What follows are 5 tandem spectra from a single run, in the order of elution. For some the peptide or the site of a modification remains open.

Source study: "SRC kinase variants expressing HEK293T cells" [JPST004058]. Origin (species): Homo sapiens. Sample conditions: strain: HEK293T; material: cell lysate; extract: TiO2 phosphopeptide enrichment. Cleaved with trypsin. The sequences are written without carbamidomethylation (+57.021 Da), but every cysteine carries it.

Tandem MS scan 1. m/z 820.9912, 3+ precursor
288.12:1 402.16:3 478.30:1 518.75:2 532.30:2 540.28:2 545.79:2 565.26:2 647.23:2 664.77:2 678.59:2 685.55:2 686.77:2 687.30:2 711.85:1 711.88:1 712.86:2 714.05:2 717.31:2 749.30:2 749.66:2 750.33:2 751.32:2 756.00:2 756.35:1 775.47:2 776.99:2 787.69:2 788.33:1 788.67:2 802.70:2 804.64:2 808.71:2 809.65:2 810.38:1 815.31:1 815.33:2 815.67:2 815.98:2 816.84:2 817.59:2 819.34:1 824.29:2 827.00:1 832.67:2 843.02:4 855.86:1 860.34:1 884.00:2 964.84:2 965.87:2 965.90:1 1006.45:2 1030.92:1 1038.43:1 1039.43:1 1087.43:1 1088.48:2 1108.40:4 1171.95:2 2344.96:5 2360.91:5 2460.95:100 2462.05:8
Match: TDANES[Phospho]SSS[Phospho]PEIRDQHADDVK
Match confidence: speculative
Alternative assignments: TDANESS[Phospho]SS[Phospho]PEIRDQHADDVK, speculative; TDANESSS[Phospho]S[Phospho]PEIRDQHADDVK, speculative; TDANES[Phospho]S[Phospho]SSPEIRDQHADDVK, speculative
These differ only in where the modification sits.
Matched peaks for the first candidate:
y12++ 711.85
y16++ 965.87
y18++ 1087.43
b3+ 288.12
b4+ 402.16
b19++ 1108.40
y18-H3PO4++ 1038.43
y20-NH3++ 1171.95
parent-H3PO4+++ 788.33
parent-NH3+++ 815.31
parent+ 2460.95

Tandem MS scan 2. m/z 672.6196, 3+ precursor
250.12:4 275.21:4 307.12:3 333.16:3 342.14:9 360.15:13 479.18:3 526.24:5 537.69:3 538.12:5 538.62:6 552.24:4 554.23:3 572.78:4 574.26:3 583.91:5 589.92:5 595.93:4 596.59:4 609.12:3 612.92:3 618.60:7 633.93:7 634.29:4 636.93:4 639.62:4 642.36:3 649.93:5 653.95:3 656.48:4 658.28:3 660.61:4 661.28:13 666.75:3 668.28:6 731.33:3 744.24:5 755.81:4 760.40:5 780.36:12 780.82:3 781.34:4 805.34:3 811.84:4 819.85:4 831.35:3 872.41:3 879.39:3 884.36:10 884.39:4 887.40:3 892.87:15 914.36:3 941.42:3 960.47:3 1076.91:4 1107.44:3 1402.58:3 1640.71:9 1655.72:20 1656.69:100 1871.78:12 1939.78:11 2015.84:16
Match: GSSQPNLSTSHS[Phospho]EQEYGK
Match confidence: tentative
Alternative assignments: GSSQPNLSTS[Phospho]HSEQEYGK, speculative; GSSQPNLST[Phospho]SHSEQEYGK, speculative
These differ only in where the modification sits.
Matched peaks for the first candidate:
y11++ 666.75
y14+ 1656.69
y15++ 892.87
y16+ 1871.78
b4+ 360.15
b9+ 872.41
y10-H3PO4++ 574.26
y13-H3PO4++ 731.33
y14-H2O++ 819.85
y15-NH3++ 884.36
y16-H3PO4++ 887.40
b4-H2O+ 342.14
b6-NH3+ 554.23
b10-H2O+ 941.42
parent+ 2015.84

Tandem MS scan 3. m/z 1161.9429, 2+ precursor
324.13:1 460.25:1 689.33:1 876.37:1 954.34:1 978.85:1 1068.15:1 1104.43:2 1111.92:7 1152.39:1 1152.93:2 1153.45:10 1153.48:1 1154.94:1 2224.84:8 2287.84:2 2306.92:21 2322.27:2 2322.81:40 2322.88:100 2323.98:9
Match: ESSITSCCSTSSCDADDEGVR
Match confidence: tentative
Matched peaks:
y4+ 460.25
y8+ 876.37
parent-H2O++ 1152.93
parent+ 2322.88

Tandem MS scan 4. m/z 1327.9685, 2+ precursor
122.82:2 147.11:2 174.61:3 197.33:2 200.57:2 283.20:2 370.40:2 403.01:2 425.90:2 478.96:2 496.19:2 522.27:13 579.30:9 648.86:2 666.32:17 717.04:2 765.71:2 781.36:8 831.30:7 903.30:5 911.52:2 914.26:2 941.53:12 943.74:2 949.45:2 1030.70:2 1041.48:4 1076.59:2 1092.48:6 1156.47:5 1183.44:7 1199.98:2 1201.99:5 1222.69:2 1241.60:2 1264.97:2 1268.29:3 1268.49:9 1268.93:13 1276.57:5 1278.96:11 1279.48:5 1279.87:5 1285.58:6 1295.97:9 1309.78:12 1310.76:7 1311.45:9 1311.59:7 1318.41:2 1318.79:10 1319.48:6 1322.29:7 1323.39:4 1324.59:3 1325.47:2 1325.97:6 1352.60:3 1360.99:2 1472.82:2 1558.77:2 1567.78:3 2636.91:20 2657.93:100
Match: EVDQDDEENS[Phospho]EEDEMDSGTM[Oxidation]VR
Match confidence: good
Matched peaks:
y4+ 522.27
y5+ 579.30
y6+ 666.32
y7+ 781.36
y10+ 1156.47
b7+ 831.30
y11-NH3+ 1268.49
parent-H3PO4++ 1278.96
parent-CH4SO++ 1295.97

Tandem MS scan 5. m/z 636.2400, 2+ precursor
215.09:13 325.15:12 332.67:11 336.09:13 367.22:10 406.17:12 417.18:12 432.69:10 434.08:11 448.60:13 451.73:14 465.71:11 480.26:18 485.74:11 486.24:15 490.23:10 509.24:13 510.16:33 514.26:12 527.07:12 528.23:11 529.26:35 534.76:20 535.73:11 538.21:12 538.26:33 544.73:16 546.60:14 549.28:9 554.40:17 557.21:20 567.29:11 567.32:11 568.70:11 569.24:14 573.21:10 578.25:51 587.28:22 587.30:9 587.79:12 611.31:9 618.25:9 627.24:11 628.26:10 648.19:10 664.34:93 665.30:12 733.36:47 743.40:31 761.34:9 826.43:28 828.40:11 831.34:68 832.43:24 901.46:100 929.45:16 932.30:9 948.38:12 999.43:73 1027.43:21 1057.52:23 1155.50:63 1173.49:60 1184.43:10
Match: S[Phospho]SSVS[Phospho]PSASFR
Match confidence: tentative
Alternative assignments: SSS[Phospho]VS[Phospho]PSASFR, speculative; SS[Phospho]SVS[Phospho]PSASFR, speculative
These differ only in where the modification sits.
Matched peaks for the first candidate:
y4+ 480.26
y5+ 567.29
y6+ 664.34
y6++ 332.67
y7+ 831.34
y8++ 465.71
y5-H2O+ 549.28
y7-H3PO4+ 733.36
y8-H3PO4+ 832.43
y9-H2O+ 999.43
b5-H3PO4+ 510.16
parent-H2O++ 627.24
PSASF internal 490.23